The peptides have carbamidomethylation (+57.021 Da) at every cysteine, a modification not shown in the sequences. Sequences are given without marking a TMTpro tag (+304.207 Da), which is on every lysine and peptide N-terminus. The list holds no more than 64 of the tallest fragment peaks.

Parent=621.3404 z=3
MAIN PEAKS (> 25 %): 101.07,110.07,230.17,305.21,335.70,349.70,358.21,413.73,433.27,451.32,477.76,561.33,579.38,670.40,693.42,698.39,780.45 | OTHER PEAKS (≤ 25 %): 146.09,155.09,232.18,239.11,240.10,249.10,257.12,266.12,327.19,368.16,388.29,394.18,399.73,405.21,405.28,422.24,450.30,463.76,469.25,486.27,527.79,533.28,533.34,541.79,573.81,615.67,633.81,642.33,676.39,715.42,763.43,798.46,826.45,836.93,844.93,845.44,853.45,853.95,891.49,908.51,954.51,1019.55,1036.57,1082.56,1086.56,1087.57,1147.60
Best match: QQHQQQSNQK
Match probability: 99%
PTMs: only the fixed ones; Chemical formula: C65[13C]14H130N22[15N]4O25; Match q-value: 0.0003; Species: Arabidopsis thaliana; Measured neutral mass: 1860.999 Da; Stretches of unproven order: none
Peaks accounted for:
mz,ion
561.33,b_2
110.07,H immonium
413.73,b_4²⁺
698.39,b_3
451.32,y_1
433.27,b_1
477.76,b_5²⁺
780.45,y_4
349.70,b_3²⁺
101.07,Q immonium
693.42,y_3
670.40,a_3
579.38,y_2
305.21,cleaved tag
826.45,b_4
908.51,y_5
533.34,a_2
541.79,b_6²⁺
266.12,int QH
891.49,y_5-NH3
1036.57,y_6
257.12,int QQ
1019.55,y_6-NH3
763.43,y_4-NH3
405.28,a_1
615.67,precursor-NH3³⁺
954.51,b_5
469.25,b_5-NH3²⁺
642.33,b_8²⁺
676.39,y_3-NH3
394.18,int QHQ
1082.56,b_6
533.28,b_6-NH3²⁺
633.81,b_8-NH3²⁺
573.81,y_7-H2O²⁺
1147.60,y_7-NH3
405.21,b_4-NH3²⁺

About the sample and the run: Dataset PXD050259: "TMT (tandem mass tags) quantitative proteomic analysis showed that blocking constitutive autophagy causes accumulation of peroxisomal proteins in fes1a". Sample from Arabidopsis thaliana. Experimental condition: material: seedlings; medium: MS solid medium. Protease: trypsin. The mass spectrometer used was Q Exactive HF, with HCD as the fragmentation method.